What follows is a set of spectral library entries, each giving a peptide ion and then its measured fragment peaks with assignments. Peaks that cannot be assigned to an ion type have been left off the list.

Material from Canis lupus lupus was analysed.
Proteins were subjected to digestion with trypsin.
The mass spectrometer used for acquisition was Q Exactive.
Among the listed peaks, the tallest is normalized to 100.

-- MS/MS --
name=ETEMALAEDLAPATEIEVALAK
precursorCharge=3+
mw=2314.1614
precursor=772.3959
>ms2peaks
169.097 : 19.3 "internal-AP"
185.128 : 7.5 "internal-AL"
201.086 : 4.7 "internal-AE"
201.123 : 8.7 "y2-17"
203.103 : 4.7 "a2"
213.086 : 11.9 "b2-18"
218.149 : 8.8 "y2"
229.117 : 6.9 "internal-DL"
231.095 : 10.6 "b2"
245.076 : 11.7 "internal-ED"
252.134 : 7.0 "internal-PAT-18"
270.144 : 10.9 "internal-PAT"
300.154 : 5.0 "internal-DLA"
316.112 : 14.9 "internal-AED"
331.233 : 6.9 "y3"
342.128 : 15.3 "b3-18"
360.138 : 7.5 "b3"
399.187 : 11.0 "internal-PATE"
402.270 : 10.8 "y4"
429.196 : 12.5 "internal-LAED"
445.212 : 5.2 "internal-EMAL"
473.168 : 12.4 "b4-18"
501.339 : 7.3 "y5"
512.267 : 8.9 "internal-PATEI"
544.202 : 27.1 "b5-18"
562.823 : 10.3 "y11-17^2"
571.329 : 39.7 "y11^2"
630.381 : 19.6 "y6"
641.313 : 13.8 "internal-PATEIE"
657.286 : 19.6 "b6-18"
675.299 : 18.5 "b6"
728.330 : 10.9 "b7-18"
743.467 : 20.1 "y7"
746.339 : 14.1 "b7"
872.520 : 13.1 "y8"
875.385 : 5.8 "b8"
973.560 : 37.2 "y9"
990.406 : 29.1 "b9"
1044.594 : 20.7 "y10"
1123.633 : 6.9 "y11-18"
1141.644 : 100.0 "y11"
1212.676 : 8.8 "y12"
ID confidence: firm, 99%

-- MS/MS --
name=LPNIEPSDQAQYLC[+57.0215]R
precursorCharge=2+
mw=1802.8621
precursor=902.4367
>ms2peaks
175.119 : 6.4 "y1"
183.149 : 7.3 "a2"
184.108 : 2.2 "internal-PN-28"
200.138 : 12.5 "internal-NI-28"
211.143 : 7.3 "b2"
212.102 : 22.1 "internal-PN"
228.133 : 9.6 "internal-NI"
243.133 : 3.0 "internal-IE"
297.191 : 6.6 "a3"
307.175 : 2.4 "b3-18"
308.161 : 2.1 "b3-17"
325.186 : 31.8 "b3"
335.147 : 3.1 "y2"
357.176 : 7.7 "internal-NIE"
410.274 : 15.5 "a4"
438.270 : 12.5 "b4"
448.232 : 3.2 "y3"
454.228 : 20.2 "internal-PNIE"
539.317 : 6.5 "a5"
550.285 : 2.6 "b5-17"
567.313 : 19.3 "b5"
611.293 : 4.3 "y4"
619.286 : 5.8 "y10^2"
739.353 : 3.7 "y5"
810.385 : 6.5 "y6"
845.893 : 7.8 "y14^2"
893.926 : 4.8 "parent-17^2"
921.421 : 2.2 "y7-17"
938.448 : 12.6 "y7"
1053.473 : 2.6 "y8"
1140.507 : 6.8 "y9"
1220.542 : 3.6 "y10-17"
1237.559 : 100.0 "y10"
1348.600 : 3.3 "y11-18"
1349.584 : 3.7 "y11-17"
1366.602 : 30.1 "y11"
1479.683 : 10.0 "y12"
1593.736 : 10.2 "y13"
ID confidence: firm, 99%